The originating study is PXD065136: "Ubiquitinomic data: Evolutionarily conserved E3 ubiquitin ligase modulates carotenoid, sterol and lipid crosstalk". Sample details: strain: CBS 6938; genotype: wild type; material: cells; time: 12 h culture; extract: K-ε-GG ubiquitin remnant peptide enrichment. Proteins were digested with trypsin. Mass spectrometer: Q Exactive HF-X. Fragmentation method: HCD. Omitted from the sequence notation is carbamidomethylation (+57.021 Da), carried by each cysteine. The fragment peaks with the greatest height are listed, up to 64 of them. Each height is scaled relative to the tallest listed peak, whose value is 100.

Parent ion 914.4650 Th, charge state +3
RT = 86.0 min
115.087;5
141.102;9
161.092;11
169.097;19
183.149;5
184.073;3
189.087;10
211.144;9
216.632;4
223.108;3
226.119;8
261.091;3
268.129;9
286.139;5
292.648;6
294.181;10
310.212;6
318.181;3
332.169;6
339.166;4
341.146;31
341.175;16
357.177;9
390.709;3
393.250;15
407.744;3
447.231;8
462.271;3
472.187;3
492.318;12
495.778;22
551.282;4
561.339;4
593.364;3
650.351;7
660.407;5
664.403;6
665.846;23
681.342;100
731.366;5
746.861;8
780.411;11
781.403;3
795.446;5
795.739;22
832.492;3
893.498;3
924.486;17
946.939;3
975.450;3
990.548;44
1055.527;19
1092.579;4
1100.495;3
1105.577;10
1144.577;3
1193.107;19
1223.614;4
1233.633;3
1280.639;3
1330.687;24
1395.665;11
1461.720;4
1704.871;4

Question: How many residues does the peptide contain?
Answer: Residues: 27.

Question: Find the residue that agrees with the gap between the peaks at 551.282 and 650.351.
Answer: The step is 99.069; valine (V) has residue mass 99.068 and matches it.

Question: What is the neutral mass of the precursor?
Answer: 2740.373 Da, the result of (m/z minus 1.00728) times 3.

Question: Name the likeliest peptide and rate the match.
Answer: TSPAPPVVVTAMEMPQDPLVPHGSGAR
Estimated confidence: confident, 99%

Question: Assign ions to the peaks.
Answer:
141.102 int. PA-CO
161.092 a2
169.097 int. PA
183.149 int. PL-CO
189.087 b2
211.144 int. PL
226.119 int. PQ
261.091 int. ME
268.129 b3-H2O
286.139 b3
292.648 y6++
294.181 int. PPV
310.212 int. PLV
332.169 y7-H2O++
339.166 b4-H2O
341.146 int. PQD
341.175 y7++
357.177 b4
390.709 y8++
393.250 int. PPVV
447.231 y5
462.271 int. PAPPV
472.187 int. MPQD
492.318 int. PPVVV
495.778 y10++
551.282 b6
561.339 int. PAPPVV
593.364 int. PPVVVT
650.351 b7
665.846 y13++
681.342 y7
731.366 y14++
780.411 y8
893.498 y9
990.548 y10
1105.577 y11
1144.577 y22++
1193.107 y23++
1233.633 y12
1330.687 y13
1461.720 y14

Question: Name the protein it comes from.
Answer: Serine/threonine-protein phosphatase 2A 56 kDa regulatory subunit (A0A0F7SJ33), residues 103 to 129.

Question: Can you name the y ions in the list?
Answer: y5, y6, y7, y8, y9, y10, y11, y12, y13, y14, y22 and y23.

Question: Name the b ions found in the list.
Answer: b2, b3, b4, b6 and b7.